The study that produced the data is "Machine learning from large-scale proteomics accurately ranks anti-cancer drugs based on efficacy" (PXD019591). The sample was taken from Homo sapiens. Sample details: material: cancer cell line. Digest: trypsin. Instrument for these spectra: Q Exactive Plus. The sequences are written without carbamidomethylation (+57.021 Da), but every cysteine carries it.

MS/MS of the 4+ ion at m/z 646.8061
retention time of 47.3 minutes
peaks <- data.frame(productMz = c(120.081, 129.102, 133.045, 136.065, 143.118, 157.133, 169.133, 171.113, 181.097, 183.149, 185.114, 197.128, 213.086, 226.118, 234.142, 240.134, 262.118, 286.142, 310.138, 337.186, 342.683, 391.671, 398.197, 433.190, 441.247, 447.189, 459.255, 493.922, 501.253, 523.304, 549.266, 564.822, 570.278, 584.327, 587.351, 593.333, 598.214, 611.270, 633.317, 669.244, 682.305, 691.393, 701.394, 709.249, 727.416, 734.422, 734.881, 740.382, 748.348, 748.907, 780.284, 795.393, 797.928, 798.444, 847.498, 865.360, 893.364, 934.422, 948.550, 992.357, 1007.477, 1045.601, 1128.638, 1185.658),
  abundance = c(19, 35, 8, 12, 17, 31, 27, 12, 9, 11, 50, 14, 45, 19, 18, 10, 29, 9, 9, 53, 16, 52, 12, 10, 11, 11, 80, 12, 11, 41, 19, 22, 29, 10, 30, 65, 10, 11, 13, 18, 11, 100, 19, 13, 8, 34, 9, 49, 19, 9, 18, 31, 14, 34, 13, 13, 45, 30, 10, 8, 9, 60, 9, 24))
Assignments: 234.142 y2; 459.255 y4; 587.351 y5; 734.422 y6; 847.498 y7; 948.550 y8; 1045.601 y9; 523.304 y9++; 740.382 y13++; 493.922 y13+++; 501.253 b4; 893.364 b7; 447.189 b7++; 129.102 y1-H2O; 441.247 y4-H2O; 1128.638 y10-H3PO4; 564.822 y10-H3PO4++; 1185.658 y11-H3PO4; 593.333 y11-H3PO4++; 633.317 y11-H2O++; 691.393 y13-H3PO4++; 748.907 y14-H3PO4++; 570.278 b5-H3PO4; 795.393 b7-H3PO4; 398.197 b7-H3PO4++; 1007.477 b9-H3PO4; 157.133 a2; 169.133 internal PV-CO; 197.128 internal PV; 213.086 internal PD; 226.118 internal PQ; 310.138 internal PDP; 120.081 F immonium
Putative peptide: IACRS(+79.97)PQPDPVGT(+79.97)PTIFKPQSK
Match probability: 99%
Modifications: phosphorylation on S5 and phosphorylation on T13
Formula: C107H176N30O38P2S
Bonds covered: 10 of 21
Source protein: Proliferation marker protein Ki-67 (MKI67, P46013)
Taxon: Homo sapiens
Order not fixed by the main ion series: I1-R4, S5-Q7, P8-D9, P10-T13, P19-Q20, S21-K22